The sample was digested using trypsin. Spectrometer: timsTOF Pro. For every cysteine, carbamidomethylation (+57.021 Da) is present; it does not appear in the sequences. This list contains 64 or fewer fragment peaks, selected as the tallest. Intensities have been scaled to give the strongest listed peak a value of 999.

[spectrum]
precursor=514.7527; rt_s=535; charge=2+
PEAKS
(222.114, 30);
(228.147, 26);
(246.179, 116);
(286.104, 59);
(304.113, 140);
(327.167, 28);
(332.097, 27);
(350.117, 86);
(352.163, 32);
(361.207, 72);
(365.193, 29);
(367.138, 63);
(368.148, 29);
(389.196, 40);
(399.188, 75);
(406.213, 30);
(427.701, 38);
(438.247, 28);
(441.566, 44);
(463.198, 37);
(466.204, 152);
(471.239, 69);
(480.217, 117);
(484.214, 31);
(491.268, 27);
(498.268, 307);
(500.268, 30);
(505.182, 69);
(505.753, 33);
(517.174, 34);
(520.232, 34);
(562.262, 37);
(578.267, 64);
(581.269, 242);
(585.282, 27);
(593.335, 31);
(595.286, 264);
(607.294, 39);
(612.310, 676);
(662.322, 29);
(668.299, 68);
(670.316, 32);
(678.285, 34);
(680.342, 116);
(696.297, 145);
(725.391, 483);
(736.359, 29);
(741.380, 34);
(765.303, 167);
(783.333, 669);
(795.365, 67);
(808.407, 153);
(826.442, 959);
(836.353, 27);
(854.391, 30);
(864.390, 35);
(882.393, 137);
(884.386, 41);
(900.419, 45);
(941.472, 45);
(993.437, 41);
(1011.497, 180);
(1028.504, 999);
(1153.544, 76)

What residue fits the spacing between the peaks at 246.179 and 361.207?
The gap equals 115.028 and corresponds to aspartate (D), which has a residue mass of 115.027.

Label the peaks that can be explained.
y2 at 246.179, y3 at 361.207, y4 at 498.268, y5 at 612.310, y6 at 725.391, y7 at 826.442, y8 at 941.472, y8++ at 471.239, b3 at 304.113, b6 at 668.299, b7 at 783.333, b8 at 882.393, y5-NH3 at 595.286, b3-H2O at 286.104, b4-H2O at 399.188, b7-H2O at 765.303, b8-H2O at 864.390, precursor-H2O++ at 505.753, precursor at 1028.504, int(HDV) at 352.163, int(INH) at 365.193, int(NHD) at 367.138, int(NHDV) at 466.204, int(INHD) at 480.217

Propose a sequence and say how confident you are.
SDTINHDVK, 99%

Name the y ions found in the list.
y2, y3, y4, y5, y6, y7 and y8.

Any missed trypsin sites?
No site was missed.

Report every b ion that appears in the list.
b3, b6, b7 and b8.